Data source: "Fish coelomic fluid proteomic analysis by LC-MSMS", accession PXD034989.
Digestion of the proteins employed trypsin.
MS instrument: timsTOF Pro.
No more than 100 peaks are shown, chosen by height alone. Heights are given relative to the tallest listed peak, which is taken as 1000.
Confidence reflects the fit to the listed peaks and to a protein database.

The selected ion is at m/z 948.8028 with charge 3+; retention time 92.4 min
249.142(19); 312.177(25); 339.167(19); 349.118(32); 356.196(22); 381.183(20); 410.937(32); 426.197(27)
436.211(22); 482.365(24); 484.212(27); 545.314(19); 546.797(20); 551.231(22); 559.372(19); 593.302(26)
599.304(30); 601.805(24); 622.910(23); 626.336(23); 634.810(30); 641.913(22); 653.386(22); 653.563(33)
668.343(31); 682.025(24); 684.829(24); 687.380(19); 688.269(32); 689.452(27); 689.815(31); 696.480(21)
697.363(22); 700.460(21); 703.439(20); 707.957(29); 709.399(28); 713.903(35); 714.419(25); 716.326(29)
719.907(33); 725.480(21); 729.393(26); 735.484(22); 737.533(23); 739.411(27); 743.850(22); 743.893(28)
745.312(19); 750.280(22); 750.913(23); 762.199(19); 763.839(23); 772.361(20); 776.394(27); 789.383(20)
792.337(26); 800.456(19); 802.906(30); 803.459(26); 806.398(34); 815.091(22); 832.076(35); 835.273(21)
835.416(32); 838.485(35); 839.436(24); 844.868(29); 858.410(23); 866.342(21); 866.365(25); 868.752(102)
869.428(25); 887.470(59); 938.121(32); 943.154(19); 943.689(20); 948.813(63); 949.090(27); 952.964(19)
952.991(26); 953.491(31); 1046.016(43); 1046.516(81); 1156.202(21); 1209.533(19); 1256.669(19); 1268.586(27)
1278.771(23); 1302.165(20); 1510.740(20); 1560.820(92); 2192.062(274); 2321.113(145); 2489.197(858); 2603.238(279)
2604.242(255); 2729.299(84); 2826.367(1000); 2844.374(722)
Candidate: QLNPAETGEMVDGDRLEWLFGPLEK
Probability correct: 90%
Next best: none
Theoretical neutral mass: 2843.3800 Da
Matched intensity: 46%
Matched peaks:
339.167 → b3-NH3+
356.196 → b3+
436.211 → b4-NH3+
803.459 → y7+
887.470 → y15++
952.991 → y16++
953.491 → y16++ 13C
1046.016 → y18++
1046.516 → y18++ 13C
2192.062 → y19+
2321.113 → y20+
2489.197 → y22+
2603.238 → y23+
2604.242 → y23+ 13C
2844.374 → p+